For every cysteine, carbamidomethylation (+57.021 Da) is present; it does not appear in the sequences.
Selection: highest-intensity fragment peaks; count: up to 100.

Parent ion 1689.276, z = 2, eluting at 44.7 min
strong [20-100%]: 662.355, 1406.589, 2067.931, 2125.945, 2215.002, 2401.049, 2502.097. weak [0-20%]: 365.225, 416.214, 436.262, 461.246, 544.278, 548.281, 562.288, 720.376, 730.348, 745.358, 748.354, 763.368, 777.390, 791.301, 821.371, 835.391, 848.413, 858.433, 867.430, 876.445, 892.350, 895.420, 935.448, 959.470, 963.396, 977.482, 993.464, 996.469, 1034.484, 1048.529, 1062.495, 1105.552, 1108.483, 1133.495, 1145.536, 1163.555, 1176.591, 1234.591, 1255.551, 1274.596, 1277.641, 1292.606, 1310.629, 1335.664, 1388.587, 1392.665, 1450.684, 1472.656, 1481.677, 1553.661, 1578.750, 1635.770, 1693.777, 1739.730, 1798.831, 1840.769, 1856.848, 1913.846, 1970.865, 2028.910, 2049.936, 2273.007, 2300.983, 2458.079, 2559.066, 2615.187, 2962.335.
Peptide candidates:
* SVQTPSYLTGEFPGDYGWDTAGLSADPEAFAK [high, 99%]
Modifications: none
Elemental formula: C153H217N35O52
Protein match: Chlorophyll a-b binding protein 3, chloroplastic (LHCB3, Q9S7M0)
Location: 60-91
Assigned peaks: {"y20": 2067.931, "y23": 2401.049, "y21": 2215.002, "y24": 2502.097, "y6": 662.355, "y17": 1798.831, "y25": 2615.187, "y16": 1635.770, "y11": 1105.552, "y13": 1277.641, "y28": 2962.335, "y9": 935.448, "b21": 2273.007, "y14": 1392.665, "y19": 1970.865, "b11": 1163.555, "y28 2+": 1481.677, "y20-H2O": 2049.936, "y18": 1913.846, "b12-H2O": 1292.606, "y7": 777.390, "y12": 1176.591, "b12": 1310.629, "y8": 848.413, "y15": 1578.750, "b8": 876.445, "b11-H2O": 1145.536, "internal PSYLT": 562.288, "b8-H2O": 858.433, "b9": 977.482, "y10": 1048.529, "b9-H2O": 959.470, "y4": 436.262, "b4": 416.214, "b7-H2O": 745.358, "y20 2+": 1034.484, "y3": 365.225, "y28-H2O 2+": 1472.656, "b7": 763.368, "y5-NH3": 548.281}

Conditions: Organism: Arabidopsis thaliana. Sample details: strain: Col-0; time: 2.5 weeks growth; medium: soil, 16 hour photoperiod. Digestion of the proteins employed trypsin. Data acquired on Q Exactive.